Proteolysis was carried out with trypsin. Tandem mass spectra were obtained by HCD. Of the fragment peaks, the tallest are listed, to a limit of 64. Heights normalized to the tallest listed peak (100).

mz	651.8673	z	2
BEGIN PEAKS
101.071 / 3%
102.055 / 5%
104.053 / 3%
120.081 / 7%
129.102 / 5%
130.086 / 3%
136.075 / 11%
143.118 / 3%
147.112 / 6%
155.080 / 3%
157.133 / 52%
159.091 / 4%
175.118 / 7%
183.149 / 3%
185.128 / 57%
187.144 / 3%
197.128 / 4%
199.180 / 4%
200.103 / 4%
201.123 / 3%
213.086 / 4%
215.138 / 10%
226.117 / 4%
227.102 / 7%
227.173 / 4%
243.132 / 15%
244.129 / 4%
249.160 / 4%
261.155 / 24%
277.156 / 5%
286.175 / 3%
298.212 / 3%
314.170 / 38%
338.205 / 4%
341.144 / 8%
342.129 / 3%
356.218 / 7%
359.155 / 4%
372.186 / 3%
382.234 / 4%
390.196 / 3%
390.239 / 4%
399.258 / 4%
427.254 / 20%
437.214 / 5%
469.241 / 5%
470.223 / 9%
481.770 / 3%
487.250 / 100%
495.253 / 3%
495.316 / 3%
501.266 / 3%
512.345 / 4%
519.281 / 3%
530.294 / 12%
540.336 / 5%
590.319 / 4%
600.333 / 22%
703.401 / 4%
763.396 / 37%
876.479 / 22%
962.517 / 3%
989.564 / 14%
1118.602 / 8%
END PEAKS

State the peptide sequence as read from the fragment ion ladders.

The neutral mass calculated from the precursor m/z 651.8673 and charge 2+ is 1301.720 Da.

y series, reading in from the C-terminus, initial value water plus a proton (19.018):
y1 147.112: +128.094 = K
y2 261.155: +114.043 = N
y3 390.196: +129.041 = E
y4 487.250: +97.054 = P
y5 600.333: +113.083 = L/I
y6 763.396: +163.063 = Y
y7 876.479: +113.083 = L/I
y8 989.564: +113.085 = L/I
y9 1118.602: +129.038 = E
Last y ion to MH+: 184.13 = a gap consistent with A + L/I

The b series goes from the N-terminus, and its starting value is a proton (1.007):
b2 185.128: +184.121 = a gap consistent with A + L/I
b3 314.170: +129.042 = E
b4 427.254: +113.084 = L/I
b5 540.336: +113.082 = L/I
b6 703.401: +163.065 = Y

Result: [gap 184.121]ELLYLPENK, incomplete where a mass is shown. Read L as L or I.

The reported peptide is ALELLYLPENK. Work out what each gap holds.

AL accounts for the 184.121 gap (calc. 184.121).
The whole peptide comes to 1301.723 Da, against 1301.720 measured.

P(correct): 0.99
Marked peaks:
imm. E 102.055
y1-H2O 129.102
y1-NH3 130.086
imm. Y 136.075
y1 147.112
a2 157.133
b2 185.128
int. LL-CO 199.180
int. LE-CO 215.138
int. PE 227.102
int. LL 227.173
int. LE 243.132
y2-NH3 244.129
int. LY-CO 249.160
y2 261.155
int. LY 277.156
a3 286.175
b3 314.170
int. LEL-H2O 338.205
int. PEN 341.144
int. LEL 356.218
y3-H2O 372.186
y3 390.196
int. LLY 390.239
a4 399.258
b4 427.254
y4-H2O 469.241
y4-NH3 470.223
y4 487.250
a5 512.345
int. ELLY 519.281
b5 540.336
y5 600.333
b6 703.401
y6 763.396
y7 876.479
y8 989.564
y9 1118.602